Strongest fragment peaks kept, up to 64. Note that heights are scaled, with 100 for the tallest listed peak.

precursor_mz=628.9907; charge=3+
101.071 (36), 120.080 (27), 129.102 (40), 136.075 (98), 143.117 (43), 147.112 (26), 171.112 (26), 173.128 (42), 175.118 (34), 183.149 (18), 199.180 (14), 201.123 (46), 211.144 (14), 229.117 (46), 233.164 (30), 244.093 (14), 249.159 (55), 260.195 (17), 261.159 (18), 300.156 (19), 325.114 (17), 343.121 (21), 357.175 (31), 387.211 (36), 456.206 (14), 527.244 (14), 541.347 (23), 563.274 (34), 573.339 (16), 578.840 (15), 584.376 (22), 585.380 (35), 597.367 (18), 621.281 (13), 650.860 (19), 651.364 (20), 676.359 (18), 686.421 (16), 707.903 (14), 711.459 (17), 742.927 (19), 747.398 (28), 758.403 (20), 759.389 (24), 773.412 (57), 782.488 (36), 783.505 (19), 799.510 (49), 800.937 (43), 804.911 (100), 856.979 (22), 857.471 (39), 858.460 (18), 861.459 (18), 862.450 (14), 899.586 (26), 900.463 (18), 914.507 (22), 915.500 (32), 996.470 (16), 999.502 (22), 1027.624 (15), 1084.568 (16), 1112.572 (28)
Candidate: YLDSGIAVASLPLATTDR, carrying a sodium ion in place of a proton (+21.982 Da) at an undetermined site (possible)
Measured neutral mass: 1883.950 Da
Marked peaks: 804.911 y_16^2, 136.075 imm. Y, 773.412 y_7, 249.159 a_2, 387.211 y_7^2, 175.118 y_1, 563.274 y_5, 676.359 y_6, 861.459 y_17^2

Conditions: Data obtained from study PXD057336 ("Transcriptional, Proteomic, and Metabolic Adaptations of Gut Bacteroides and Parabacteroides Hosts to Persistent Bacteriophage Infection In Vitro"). The protein sample was treated with trypsin for digestion. Acquisition: HCD on Orbitrap Exploris 480.